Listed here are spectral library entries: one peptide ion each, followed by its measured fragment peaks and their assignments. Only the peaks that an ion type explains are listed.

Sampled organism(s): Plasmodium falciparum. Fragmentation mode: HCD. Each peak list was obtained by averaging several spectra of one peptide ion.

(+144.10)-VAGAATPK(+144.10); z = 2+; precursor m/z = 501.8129
    388.267:999 <y2>
    759.448:346 <y7>
    514.310:228 <b5>
    291.214:224 <y1>
    492.807:200 <p-H2O++>
    443.273:197 <b4>
    688.408:169 <y6>
    145.107:138 <cleaved tag>
    597.346:124 <b6-H2O>
    372.236:124 <b3>
    489.313:115 <y3>
    560.353:101 <y4>
    615.356:100 <b6>
    631.392:100 <y5>
    370.255:95 <y2-H2O>
    542.342:69 <y4-H2O>
    415.277:56 <a4>
    741.437:52 <y7-H2O>
    471.305:49 <y3-H2O>
    587.361:32 <a6>
    670.396:26 <y6-H2O>
    613.378:23 <y5-H2O>
    244.176:21 <b1>
Assignment confidence: 99%

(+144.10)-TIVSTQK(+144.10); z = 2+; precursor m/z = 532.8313
    607.356:999 <y4>
    291.216:736 <y1>
    246.157:628 <b1>
    706.425:596 <y5>
    145.108:469 <cleaved tag>
    359.242:459 <b2>
    218.161:362 <a1>
    819.510:354 <y6>
    520.324:338 <y3>
    458.312:310 <b3>
    402.248:194 <y2-NH3>
    419.276:170 <y2>
    523.829:140 <p-H2O++>
    430.316:135 <a3>
    331.247:97 <a2>
    527.334:89 <b4-H2O>
    401.266:87 <y2-H2O>
    545.346:70 <b4>
    589.345:66 <y4-H2O>
    502.314:42 <y3-H2O>
    688.415:35 <y5-H2O>
    628.384:33 <b5-H2O>
    689.405:25 <y5-NH3>
    774.450:19 <b6>
Assignment confidence: 99%

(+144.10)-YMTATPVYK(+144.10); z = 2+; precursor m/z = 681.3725
    650.400:999 <y4>
    454.279:805 <y2>
    291.215:644 <y1>
    145.109:582 <cleaved tag>
    308.173:309 <b1>
    522.251:242 <b3-H2O>
    751.448:208 <y5>
    611.299:172 <b4>
    694.336:168 <b5-H2O>
    923.533:149 <y7>
    593.288:135 <b4-H2O>
    540.262:131 <b3>
    822.486:124 <y6>
    1054.574:123 <y8>
    439.214:108 <b2>
    280.178:102 <a1>
    712.347:102 <b5>
    136.076:91 <imm Y>
    553.347:87 <y3>
    197.129:71 <internal PV>
    169.134:66 <internal PV-CO>
    672.368:65 <p-H2O++>
    512.267:36 <a3>
    298.176:33 <internal TPV>
    360.192:30 <internal PVY>
    411.219:29 <a2>
    583.303:27 <a4>
    173.092:25 <internal TA>
    908.468:24 <b7>
    905.521:23 <y7-H2O>
    274.140:22 <internal TAT>
    684.351:21 <a5>
    632.390:20 <y4-H2O>
    405.181:20 <internal MTAT>
    1036.566:19 <y8-H2O>
    733.438:19 <y5-H2O>
    256.129:17 <internal TAT-H2O>
    804.474:16 <y6-H2O>
    233.096:16 <internal MT>
Assignment confidence: 99%

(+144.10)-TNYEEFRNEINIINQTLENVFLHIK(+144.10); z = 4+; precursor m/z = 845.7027
    777.870:999 <b11++>
    834.413:679 <b12++>
    541.359:474 <y3>
    291.216:447 <y1>
    404.300:430 <y2>
    801.513:342 <y5>
    890.954:253 <b13++>
    654.442:220 <y4>
    841.701:216 <p-NH3++++ iso1>
    664.305:193 <b9++>
    271.184:171 <y3++>
    947.973:168 <b14++>
    720.848:157 <b10++>
    243.110:131 <internal NQ>
    841.949:125 <p-NH3++++ iso2>
    136.076:123 <imm Y>
    1143.666:118 <y8>
    1012.006:115 <b15++>
    215.139:104 <internal TL>
    1014.624:104 <y7>
    841.447:104 <p-NH3++++>
    228.135:102 <internal IN>
    1053.521:99 <b16-H2O++>
    401.259:92 <y5++>
    110.071:92 <imm H>
    230.114:90 <internal QT>
    243.134:89 <internal EI>
    244.093:88 <internal NE>
    1062.528:86 <b16++>
    900.579:82 <y6>
    226.082:66 <internal NE-H2O>
    327.725:61 <y4++>
    507.816:60 <y7++>
    1256.750:56 <y9>
    398.218:54 <internal FLH>
    145.108:54 <cleaved tag>
    652.307:51 <b4>
    212.103:50 <internal QT-H2O>
    251.150:50 <internal LH>
    343.162:50 <internal ENV>
Assignment confidence: 99%

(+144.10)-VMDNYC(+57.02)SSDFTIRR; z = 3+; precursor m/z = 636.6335
    346.714:999 <y5++>
    175.119:923 <y1>
    832.863:774 <y13++>
    604.290:623 <b4>
    709.829:600 <y11++>
    136.076:513 <imm Y>
    767.348:484 <b5>
    490.246:422 <b3>
    145.108:418 <cleaved tag>
    692.422:267 <y5>
    964.485:257 <y8-NH3>
    244.177:215 <b1>
    528.326:196 <y4-NH3>
    630.964:194 <p-NH3+++>
    216.182:188 <a1>
    675.394:148 <y5-NH3>
    877.462:139 <y7-NH3>
    133.043:133 <imm C(cam)>
    1124.521:123 <y9-NH3>
    739.358:114 <a5>
    790.422:112 <y6-NH3>
    630.630:110 <p-H2O+++>
    1216.474:105 <b9>
    427.277:93 <y3-NH3>
    824.355:92 <y13-NH3++>
    701.318:88 <y11-NH3++>
    375.221:86 <b2>
    158.093:82 <y1-NH3>
    361.119:76 <internal MDN>
Assignment confidence: 99%